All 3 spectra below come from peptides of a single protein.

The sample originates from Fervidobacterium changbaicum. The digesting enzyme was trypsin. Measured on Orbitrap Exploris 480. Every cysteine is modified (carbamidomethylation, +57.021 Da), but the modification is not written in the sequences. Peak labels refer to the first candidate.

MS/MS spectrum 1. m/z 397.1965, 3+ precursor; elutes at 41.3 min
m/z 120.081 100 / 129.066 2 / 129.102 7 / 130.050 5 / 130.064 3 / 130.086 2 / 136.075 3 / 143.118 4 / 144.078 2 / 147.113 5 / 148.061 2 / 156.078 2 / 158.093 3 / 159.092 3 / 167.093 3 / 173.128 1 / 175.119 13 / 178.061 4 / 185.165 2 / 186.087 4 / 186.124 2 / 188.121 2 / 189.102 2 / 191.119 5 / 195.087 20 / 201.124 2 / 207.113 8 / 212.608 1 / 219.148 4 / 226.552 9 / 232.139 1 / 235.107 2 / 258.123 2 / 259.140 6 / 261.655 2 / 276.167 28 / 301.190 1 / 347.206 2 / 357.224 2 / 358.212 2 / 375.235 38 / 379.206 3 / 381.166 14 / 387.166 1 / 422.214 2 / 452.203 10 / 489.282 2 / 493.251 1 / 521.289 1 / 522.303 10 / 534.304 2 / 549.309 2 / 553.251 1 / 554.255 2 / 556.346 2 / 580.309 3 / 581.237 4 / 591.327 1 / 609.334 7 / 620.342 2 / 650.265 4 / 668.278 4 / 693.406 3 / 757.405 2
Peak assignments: y(1) 175.119; y(2) 276.167; y(3) 375.235; y(3)++ 188.121; y(4) 522.303; y(4)++ 261.655; y(5) 609.334; b(2) 195.087; b(3) 381.166; b(4) 452.203; b(6) 668.278; y(1)-NH3 158.093; y(2)-NH3 259.140; y(3)-H2O 357.224; y(3)-NH3 358.212; y(5)-H2O 591.327; b(6)-H2O 650.265; a(2) 167.093; int(VT-CO) 173.128; int(VT) 201.124; int(SF-CO) 207.113; int(SF) 235.107; int(WA) 258.123; int(WAE) 387.166; imm F 120.081; imm W 159.092
Peptide call: GHWAESFVTR
Reliability: 0.99
Alternative assignments: -

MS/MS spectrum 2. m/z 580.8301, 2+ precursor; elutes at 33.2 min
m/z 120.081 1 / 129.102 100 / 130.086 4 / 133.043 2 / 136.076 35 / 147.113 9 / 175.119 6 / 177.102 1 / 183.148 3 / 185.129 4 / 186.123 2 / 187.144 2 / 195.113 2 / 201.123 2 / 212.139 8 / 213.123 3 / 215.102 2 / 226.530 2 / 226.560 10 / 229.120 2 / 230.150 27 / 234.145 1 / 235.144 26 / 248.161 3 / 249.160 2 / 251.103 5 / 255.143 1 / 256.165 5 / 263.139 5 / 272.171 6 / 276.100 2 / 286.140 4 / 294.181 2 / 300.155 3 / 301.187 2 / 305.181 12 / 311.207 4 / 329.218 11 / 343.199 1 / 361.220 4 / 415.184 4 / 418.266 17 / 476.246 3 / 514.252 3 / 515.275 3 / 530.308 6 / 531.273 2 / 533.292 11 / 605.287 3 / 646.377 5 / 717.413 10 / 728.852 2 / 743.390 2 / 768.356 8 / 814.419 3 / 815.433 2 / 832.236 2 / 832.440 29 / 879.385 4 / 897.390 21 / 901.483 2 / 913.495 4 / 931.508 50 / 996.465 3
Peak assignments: y(1) 147.113; y(2) 248.161; y(3) 305.181; y(4) 418.266; y(5) 533.292; y(6) 646.377; y(7) 717.413; y(8) 832.440; y(9) 931.508; y(10)++ 530.308; b(2) 230.150; b(3) 329.218; b(7) 743.390; b(9) 913.495; y(1)-H2O 129.102; y(1)-NH3 130.086; b(2)-H2O 212.139; b(2)-NH3 213.123; b(3)-H2O 311.207; int(AI) 185.129; int(ID-CO) 201.123; int(VD) 215.102; int(ID) 229.120; int(VDA) 286.140; int(DAI) 300.155; int(KVD) 343.199; int(DAID) 415.184
Peptide call: TKVDAIDLGTK
Reliability: 0.99
Alternative assignments: -
Likely also present: YVEYEDVSR, charge 2, m/z 580.27; its peaks: y(1) 175.119; b(2) 263.139; y(3) 361.220; y(4) 476.246; y(5) 605.287; y(6) 768.356; y(7) 897.390; y(8) 996.465

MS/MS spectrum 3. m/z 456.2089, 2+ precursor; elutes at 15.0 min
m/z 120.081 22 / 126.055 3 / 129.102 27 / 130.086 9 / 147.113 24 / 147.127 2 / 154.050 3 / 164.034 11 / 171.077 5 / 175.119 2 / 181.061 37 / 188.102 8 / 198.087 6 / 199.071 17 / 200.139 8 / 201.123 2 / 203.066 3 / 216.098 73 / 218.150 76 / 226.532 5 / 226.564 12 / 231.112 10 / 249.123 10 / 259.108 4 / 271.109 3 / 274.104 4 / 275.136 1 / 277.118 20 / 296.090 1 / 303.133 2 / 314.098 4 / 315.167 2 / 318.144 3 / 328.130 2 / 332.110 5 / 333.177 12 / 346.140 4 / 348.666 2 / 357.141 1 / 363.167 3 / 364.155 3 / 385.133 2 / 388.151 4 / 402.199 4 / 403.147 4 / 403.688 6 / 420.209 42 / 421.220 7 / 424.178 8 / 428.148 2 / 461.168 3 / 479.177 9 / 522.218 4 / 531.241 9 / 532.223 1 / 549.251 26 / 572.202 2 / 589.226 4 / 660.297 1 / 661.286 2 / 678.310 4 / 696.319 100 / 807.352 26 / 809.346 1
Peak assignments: y(1) 147.113; y(2) 218.150; y(3) 333.177; y(4) 420.209; y(5) 549.251; y(6) 696.319; y(6)++ 348.666; b(2) 216.098; b(3) 363.167; y(1)-H2O 129.102; y(1)-NH3 130.086; y(2)-H2O 200.139; y(2)-NH3 201.123; y(3)-H2O 315.167; y(4)-H2O 402.199; y(5)-H2O 531.241; y(5)-NH3 532.223; y(6)-H2O 678.310; y(7)-NH3 807.352; y(7)-H2O++ 403.688; b(2)-H2O 198.087; b(2)-NH3 199.071; b(3)-NH3 346.140; a(2) 188.102; int(SD) 203.066; int(FE-CO) 249.123; int(FE-H2O) 259.108; int(SDA) 274.104; int(FE) 277.118; int(ESD-H2O) 314.098; int(ESD) 332.110; int(ESDA) 403.147; int(FESD) 479.177; imm F 120.081
Peptide call: SQFESDAK
Reliability: 0.99
Alternative assignments: -

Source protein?
SLH domain-containing protein (CBS1_07150, A0AAE5XC89).

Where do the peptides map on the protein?
GHWAESFVTR (27-36), SQFESDAK (86-93), TKVDAIDLGTK (207-217).

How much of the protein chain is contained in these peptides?
Covered residues: 29/448 (6%).